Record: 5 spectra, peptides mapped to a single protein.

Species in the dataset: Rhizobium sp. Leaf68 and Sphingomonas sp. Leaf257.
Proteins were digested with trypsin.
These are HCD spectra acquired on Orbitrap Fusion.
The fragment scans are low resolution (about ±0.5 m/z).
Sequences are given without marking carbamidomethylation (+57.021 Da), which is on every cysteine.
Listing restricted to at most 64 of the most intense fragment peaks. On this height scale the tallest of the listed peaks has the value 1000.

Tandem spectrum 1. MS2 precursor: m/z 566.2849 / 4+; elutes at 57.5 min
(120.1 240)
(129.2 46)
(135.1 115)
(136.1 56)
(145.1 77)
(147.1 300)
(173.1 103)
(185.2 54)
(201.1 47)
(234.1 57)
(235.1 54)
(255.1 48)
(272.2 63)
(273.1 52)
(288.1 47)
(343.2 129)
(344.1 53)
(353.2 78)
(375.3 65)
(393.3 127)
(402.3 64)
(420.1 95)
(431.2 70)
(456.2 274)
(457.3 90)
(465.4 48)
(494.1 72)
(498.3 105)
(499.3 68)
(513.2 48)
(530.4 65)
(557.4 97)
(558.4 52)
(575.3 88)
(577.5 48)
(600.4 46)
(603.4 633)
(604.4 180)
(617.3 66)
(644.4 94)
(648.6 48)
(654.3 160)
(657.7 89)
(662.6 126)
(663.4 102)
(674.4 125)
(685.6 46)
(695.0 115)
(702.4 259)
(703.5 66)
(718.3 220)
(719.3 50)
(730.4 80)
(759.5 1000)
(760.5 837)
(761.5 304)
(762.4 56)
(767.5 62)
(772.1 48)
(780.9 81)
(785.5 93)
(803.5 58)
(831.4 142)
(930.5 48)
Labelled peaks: 147.1 is y1, 431.2 is y3, 617.3 is y5, 718.3 is y6, 831.4 is y7, 930.5 is y8, 644.4 is y12++, 695.0 is y13++, 730.4 is y14++, 780.9 is y15++, 343.2 is b3, 456.2 is b4, 603.4 is b5, 702.4 is b6, 803.5 is b7, 402.3 is b7++, 785.5 is b7-H2O, 575.3 is a5, 674.4 is a6, 120.1 is Imm-F, 457.3 is b4 M+1, 604.4 is b5 M+1, 703.5 is b6 M+1, 719.3 is y6 M+1
Suggested sequence: RADIFVTATGNADVITADHM(+15.99)K - almost certain

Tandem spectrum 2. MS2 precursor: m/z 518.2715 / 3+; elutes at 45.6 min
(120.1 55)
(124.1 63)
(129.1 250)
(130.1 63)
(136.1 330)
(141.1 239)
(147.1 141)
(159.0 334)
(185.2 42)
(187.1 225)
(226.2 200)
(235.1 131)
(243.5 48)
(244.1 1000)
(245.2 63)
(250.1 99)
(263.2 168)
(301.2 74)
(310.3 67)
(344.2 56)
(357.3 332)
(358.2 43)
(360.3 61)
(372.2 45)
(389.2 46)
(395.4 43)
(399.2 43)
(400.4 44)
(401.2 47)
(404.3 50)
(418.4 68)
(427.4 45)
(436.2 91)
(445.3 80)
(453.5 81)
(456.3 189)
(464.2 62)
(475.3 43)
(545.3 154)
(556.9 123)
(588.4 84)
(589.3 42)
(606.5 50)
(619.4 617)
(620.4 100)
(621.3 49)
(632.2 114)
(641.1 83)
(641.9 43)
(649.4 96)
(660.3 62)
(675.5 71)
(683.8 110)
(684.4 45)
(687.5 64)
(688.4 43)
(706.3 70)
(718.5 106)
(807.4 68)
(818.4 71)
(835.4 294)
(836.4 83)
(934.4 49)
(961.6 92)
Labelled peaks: 147.1 is y1, 244.1 is y2, 357.3 is y3, 456.3 is y4, 619.4 is y5, 310.3 is y5++, 718.5 is y6, 961.6 is y8, 545.3 is y9++, 683.8 is y11++, 187.1 is b2, 301.2 is b3, 464.2 is b4, 706.3 is b6, 835.4 is b7, 934.4 is b8, 129.1 is y1-H2O, 226.2 is y2-H2O, 159.0 is a2, 436.2 is a4, 136.1 is Imm-Y, 358.2 is y3 M+1, 620.4 is y5 M+1, 836.4 is b7 M+1
Suggested sequence: GENYKNEVYVLPK - almost certain

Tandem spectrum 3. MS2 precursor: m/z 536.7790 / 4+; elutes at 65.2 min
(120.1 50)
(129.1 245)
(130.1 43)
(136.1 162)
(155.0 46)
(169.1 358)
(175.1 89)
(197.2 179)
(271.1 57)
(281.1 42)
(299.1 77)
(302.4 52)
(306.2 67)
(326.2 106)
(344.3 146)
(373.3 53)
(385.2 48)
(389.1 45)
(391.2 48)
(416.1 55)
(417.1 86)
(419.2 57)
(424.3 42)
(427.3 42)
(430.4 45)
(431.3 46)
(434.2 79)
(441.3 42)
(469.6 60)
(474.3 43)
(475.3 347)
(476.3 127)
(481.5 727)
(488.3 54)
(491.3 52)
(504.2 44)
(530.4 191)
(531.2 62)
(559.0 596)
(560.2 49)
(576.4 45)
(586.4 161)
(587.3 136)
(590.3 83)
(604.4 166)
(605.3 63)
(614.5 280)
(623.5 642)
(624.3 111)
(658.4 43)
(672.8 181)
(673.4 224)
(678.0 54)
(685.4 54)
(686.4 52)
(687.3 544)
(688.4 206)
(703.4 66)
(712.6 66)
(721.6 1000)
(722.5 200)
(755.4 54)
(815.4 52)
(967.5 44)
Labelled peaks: 175.1 is y1, 475.3 is y3, 590.3 is y4, 687.3 is y5, 344.3 is y5++, 815.4 is y6, 559.0 is y9++, 623.5 is y10++, 721.6 is y12++, 481.5 is y12+++, 271.1 is b3, 434.2 is b4, 604.4 is b6, 703.4 is b7, 614.5 is y10-H2O++, 417.1 is b4-NH3, 586.4 is b6-H2O, 685.4 is b7-H2O, 530.4 is b5-NH3 or y8++, 672.8 is y11++ or y18+++, 120.1 is Imm-F, 136.1 is Imm-Y, 476.3 is y3 M+1, 605.3 is b6 M+1, 688.4 is y5 M+1
Suggested sequence: QAAYIGVPVEGPFKPDHYR - almost certain

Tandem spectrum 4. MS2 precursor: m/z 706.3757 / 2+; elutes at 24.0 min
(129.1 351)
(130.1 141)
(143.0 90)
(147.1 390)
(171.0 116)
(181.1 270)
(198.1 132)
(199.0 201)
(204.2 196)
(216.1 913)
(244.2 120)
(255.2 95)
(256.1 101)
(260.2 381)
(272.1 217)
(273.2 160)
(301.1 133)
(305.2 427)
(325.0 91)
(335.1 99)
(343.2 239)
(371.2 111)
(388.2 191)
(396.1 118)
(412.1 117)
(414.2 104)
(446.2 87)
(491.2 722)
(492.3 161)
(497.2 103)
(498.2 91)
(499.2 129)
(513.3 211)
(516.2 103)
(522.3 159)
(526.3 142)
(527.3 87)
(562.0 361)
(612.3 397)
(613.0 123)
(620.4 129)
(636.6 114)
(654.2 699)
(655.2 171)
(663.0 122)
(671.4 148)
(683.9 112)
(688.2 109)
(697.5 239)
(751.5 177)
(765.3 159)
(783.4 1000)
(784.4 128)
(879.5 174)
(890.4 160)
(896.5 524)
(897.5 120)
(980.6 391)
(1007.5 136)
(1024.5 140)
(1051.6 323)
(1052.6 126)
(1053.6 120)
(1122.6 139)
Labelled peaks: 147.1 is y1, 260.2 is y2, 522.3 is y4, 751.5 is y6, 879.5 is y7, 980.6 is y8, 491.2 is y8++, 1051.6 is y9, 526.3 is y9++, 1122.6 is y10, 562.0 is y10++, 612.3 is y11++, 663.0 is y12++, 890.4 is b9, 129.1 is y1-H2O, 620.4 is y5-NH3, 171.0 is b2-H2O, 272.1 is b3-H2O, 343.2 is b4-H2O, 414.2 is b5-H2O, 697.5 is parent-H2O++, 1052.6 is y9 M+1
Suggested sequence: STTAATKNDYVIK - almost certain

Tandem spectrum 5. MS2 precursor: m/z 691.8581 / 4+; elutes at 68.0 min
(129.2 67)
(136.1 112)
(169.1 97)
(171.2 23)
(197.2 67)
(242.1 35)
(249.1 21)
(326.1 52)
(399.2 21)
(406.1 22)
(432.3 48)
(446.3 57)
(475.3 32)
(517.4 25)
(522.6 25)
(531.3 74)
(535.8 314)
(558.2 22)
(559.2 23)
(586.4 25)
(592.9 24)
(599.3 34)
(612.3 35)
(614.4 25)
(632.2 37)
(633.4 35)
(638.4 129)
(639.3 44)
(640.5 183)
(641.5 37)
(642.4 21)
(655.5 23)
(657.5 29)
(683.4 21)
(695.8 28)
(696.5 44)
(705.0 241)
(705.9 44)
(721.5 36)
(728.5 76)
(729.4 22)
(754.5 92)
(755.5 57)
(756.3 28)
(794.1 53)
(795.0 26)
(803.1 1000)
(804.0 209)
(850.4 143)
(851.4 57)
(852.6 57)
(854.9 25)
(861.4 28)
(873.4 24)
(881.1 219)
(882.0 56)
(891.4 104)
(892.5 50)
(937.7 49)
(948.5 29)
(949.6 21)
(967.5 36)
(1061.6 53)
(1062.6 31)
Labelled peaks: 638.4 is y4, 850.4 is y6, 640.5 is y10++, 705.0 is y11++, 754.5 is y12++, 803.1 is y13++, 535.8 is y13+++, 852.6 is y14++, 881.1 is y15++, 586.4 is b5, 657.5 is b6, 728.5 is b7, 891.4 is b8, 446.3 is b8++, 1061.6 is b10, 531.3 is b10++, 873.4 is b8-H2O, 136.1 is Imm-Y, 729.4 is b7 M+1, 851.4 is y6 M+1, 892.5 is b8 M+1, 1062.6 is b10 M+1
Suggested sequence: LSEKQAAYIGVPVEGPFKPDHYRY - almost certain

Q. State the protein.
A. Adenosylhomocysteinase (ahcY, A0ABU5LNU6, Sphingomonas sanguinis).

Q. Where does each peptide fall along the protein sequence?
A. STTAATKNDYVIK (2-14), RADIFVTATGNADVITADHMK (310-330), GENYKNEVYVLPK (416-428), LSEKQAAYIGVPVEGPFKPDHYRY (449-472), QAAYIGVPVEGPFKPDHYR (453-471).

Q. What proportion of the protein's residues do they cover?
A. They cover 15% of the protein, 71 of its 472 residues.